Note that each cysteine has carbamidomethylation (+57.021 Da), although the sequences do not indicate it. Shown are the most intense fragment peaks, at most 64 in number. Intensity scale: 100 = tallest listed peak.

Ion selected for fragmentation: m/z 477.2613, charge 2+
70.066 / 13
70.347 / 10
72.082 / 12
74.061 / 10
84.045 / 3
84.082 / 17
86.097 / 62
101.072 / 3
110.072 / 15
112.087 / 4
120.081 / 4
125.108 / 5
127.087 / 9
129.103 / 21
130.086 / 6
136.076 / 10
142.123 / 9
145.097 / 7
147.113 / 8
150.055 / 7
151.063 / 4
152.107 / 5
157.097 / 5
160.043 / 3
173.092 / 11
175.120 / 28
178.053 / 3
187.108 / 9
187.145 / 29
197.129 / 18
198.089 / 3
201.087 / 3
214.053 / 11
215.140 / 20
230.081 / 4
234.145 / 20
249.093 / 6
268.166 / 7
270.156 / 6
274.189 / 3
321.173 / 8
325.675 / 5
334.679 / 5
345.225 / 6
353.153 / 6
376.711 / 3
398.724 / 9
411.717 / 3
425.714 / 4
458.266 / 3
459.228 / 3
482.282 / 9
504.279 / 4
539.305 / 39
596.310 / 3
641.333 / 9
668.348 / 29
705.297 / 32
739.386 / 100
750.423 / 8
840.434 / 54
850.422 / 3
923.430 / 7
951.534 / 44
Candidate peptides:
#1 LTAEGHAVR (99%)
Elemental formula: C40H68N14O13
Precursor error: -1.0 ppm
Explained intensity: 59%
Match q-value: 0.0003
Residues whose order the peaks leave open: none
Fragment annotation: 72.082 immonium V, 74.061 immonium T, 84.045 immonium E-18, 86.097 immonium L/I, 110.072 immonium H, 112.087 immonium R-17, 145.097 internal TA-28, 173.092 internal TA, 175.120 y1, 187.145 a2, 197.129 b2-18, 201.087 internal AE, 215.140 b2, 268.166 b3-18, 270.156 y5^2, 274.189 y2, 325.675 y6-18^2, 334.679 y6^2, 345.225 y3, 411.717 y8-18^2, 482.282 y4, 539.305 y5, 668.348 y6, 739.386 y7, 840.434 y8

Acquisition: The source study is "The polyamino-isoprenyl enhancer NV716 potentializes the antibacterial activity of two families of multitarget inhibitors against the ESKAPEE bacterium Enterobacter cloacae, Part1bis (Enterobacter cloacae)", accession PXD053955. The sample comes from Enterobacter cloacae. Conditions of this sample: strain: ATCC 23355; material: cell lysate; extract: streptavidin enrichment of click-labelled proteins. The peptides result from digestion with trypsin. Measurements were performed with Q Exactive Plus as the instrument. Where isotope peaks gave a fragment's charge, it was converted to its singly charged m/z.